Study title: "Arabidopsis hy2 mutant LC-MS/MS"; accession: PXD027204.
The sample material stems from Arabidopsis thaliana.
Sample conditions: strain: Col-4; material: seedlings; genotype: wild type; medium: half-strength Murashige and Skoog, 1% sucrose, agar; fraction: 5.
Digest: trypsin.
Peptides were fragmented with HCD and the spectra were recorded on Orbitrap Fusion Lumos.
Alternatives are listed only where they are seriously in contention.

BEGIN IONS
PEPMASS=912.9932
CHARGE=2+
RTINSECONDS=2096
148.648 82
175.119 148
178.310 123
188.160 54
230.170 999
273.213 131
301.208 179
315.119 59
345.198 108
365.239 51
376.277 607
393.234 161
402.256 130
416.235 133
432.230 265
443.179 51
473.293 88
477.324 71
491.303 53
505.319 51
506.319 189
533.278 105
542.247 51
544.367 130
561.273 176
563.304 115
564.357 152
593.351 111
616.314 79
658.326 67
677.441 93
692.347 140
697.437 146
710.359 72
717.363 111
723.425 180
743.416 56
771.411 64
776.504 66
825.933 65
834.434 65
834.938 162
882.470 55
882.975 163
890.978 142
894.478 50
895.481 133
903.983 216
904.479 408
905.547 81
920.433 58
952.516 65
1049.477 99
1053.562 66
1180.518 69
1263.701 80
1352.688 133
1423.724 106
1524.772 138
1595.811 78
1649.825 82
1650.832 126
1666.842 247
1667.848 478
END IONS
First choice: (+229.16)-ATAGTC(+57.02)EEMIK(+229.16)R [50%]; (+229.16)-ATAGTC(+57.02)EEMLK(+229.16)R [50%]
Fragment ions for the first candidate:
m/z 230.170: tag ion
m/z 904.479: precursor-NH3++
m/z 903.983: precursor-H2O++
m/z 301.208: b1
m/z 175.119: y1
m/z 1524.772: y11
m/z 1352.688: y9
m/z 273.213: a1
m/z 402.256: b2
m/z 1423.724: y10
m/z 1049.477: b8
m/z 473.293: b3
m/z 905.547: y5
m/z 1180.518: b9
m/z 776.504: y4
m/z 825.933: b11++
m/z 920.433: b7